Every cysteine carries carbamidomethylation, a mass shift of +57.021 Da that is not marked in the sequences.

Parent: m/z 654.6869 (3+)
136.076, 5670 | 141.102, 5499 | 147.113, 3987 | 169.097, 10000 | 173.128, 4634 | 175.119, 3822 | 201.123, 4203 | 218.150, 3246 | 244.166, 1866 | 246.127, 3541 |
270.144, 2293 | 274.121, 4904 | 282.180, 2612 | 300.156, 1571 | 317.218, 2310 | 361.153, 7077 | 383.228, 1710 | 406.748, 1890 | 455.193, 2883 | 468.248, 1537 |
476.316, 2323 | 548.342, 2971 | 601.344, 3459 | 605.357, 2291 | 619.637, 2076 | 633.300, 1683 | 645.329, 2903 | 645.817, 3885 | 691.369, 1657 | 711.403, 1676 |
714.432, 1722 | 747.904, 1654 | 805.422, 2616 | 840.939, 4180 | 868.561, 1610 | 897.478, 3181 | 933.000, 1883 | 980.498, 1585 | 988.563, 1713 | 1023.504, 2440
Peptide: PAIADIYTEHAHQVVVAK, 99%
Chemical formula: C89H140N24O26 | Monoisotopic mass: 1961.0371 Da | Precursor mass error: +0.9 ppm | Matched intensity: 47% | Cleavages seen: 10 of 17 | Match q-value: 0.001 | Observed mass: 1961.039 Da | Cleavage: one end was not made by the enzyme | Order not fixed by the main ion series: Y7-E9, H10-V15
Interpreted peaks: b2 at 169.097, imm(Y) at 136.076, a2 at 141.102, y2-NH3 at 201.123, y15++ at 840.939, y1 at 147.113, y2 at 218.150, y16++ at 897.478, y14++ at 805.422, b3 at 282.180, y3 at 317.218, y17++ at 933.000, y9 at 988.563, y12++ at 691.369, y13++ at 747.904, internal-IAD at 300.156, b5 at 468.248

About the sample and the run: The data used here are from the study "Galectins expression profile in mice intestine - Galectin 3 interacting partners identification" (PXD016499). This one is from Mus musculus. Conditions of this sample: strain: C57BL/6; material: jejunum enterocytes. The peptides come from proteins digested with trypsin. Fragmentation by HCD.